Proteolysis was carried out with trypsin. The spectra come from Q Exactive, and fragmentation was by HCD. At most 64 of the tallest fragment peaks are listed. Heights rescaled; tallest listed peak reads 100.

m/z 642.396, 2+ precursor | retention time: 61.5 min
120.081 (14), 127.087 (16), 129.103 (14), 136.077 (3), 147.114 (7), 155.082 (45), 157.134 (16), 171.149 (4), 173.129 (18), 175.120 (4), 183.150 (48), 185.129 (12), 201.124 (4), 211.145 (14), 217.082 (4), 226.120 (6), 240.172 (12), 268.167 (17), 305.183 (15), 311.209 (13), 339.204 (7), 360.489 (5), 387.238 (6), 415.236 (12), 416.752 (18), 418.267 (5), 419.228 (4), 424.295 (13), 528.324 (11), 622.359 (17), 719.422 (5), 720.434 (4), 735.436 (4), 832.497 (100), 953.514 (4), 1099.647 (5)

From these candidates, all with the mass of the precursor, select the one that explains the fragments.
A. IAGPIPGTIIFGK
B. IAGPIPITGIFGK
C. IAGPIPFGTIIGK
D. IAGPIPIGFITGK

Which one? D, IAGPIPIGFITGK. Matched ions (b and y): 7 for A, 8 for B, 7 for C and 10 for D.

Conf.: 99%
Peak labels: 147.114 (y1+ +K); 305.183 (y3+ +TG); 418.267 (y4+ +I); 622.359 (y6+ +GF); 735.436 (y7+ +I); 832.497 (y8+ +P); 416.752 (y8++); 1099.647 (y11+ +GPI); 185.129 (b2+ +IA); 339.204 (b4+ +GP); 129.103 (y1-H2O+); 157.134 (a2+); 311.209 (a4+); 127.087 (internal GP-CO); 155.082 (internal GP); 183.150 (internal PI-CO); 211.145 (internal PI); 226.120 (internal AGP); 268.167 (internal GPI); 415.236 (internal PIGF); 419.228 (internal GFIT); 528.324 (internal PIGFI); 120.081 (imm F)